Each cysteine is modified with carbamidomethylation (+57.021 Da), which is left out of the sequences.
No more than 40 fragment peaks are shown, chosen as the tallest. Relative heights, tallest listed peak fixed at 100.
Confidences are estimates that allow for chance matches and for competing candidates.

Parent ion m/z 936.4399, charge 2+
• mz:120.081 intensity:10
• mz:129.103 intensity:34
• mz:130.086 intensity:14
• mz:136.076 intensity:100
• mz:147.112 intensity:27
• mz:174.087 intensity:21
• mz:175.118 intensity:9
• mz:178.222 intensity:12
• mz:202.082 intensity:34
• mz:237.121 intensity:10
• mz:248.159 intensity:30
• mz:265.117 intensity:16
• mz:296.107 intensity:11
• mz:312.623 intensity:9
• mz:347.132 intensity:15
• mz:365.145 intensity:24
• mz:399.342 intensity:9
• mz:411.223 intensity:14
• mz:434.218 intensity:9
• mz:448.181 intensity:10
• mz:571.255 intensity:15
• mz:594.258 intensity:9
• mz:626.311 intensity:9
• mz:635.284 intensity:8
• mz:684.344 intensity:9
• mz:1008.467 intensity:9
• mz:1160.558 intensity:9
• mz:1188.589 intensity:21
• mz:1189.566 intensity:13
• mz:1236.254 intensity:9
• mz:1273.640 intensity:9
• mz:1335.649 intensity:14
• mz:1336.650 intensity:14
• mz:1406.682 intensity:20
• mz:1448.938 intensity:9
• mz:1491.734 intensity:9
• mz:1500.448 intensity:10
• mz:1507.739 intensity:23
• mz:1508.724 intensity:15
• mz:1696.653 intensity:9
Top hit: NSYTAFYNRALCYTK - secure
Mods: only the fixed ones
Molecular formula: C84H122N22O25S
Calculated monoisotopic mass: 1870.8672 Da
Cleavages seen: 10 of 14
Order not fixed by the main ion series: N1-S2, Y7-A10
Fragment matches: 136.08 is immonium Y, 202.08 is b2, 129.10 is y1-18, 248.16 is y2, 147.11 is y1, 365.15 is b3, 1507.74 is y12, 174.09 is a2, 1188.59 is y9, 1406.68 is y11, 265.12 is int(YT), 571.26 is y4, 347.13 is b3-18, 1336.65 is y10 13C, 411.22 is y3, 1335.65 is y10, 130.09 is y1-17, 448.18 is b4-18, 120.08 is immonium F, 684.34 is y5

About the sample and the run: Recorded for this sample: run type: standard. Precursor fragmentation: HCD. The sample consists of synthetic peptides.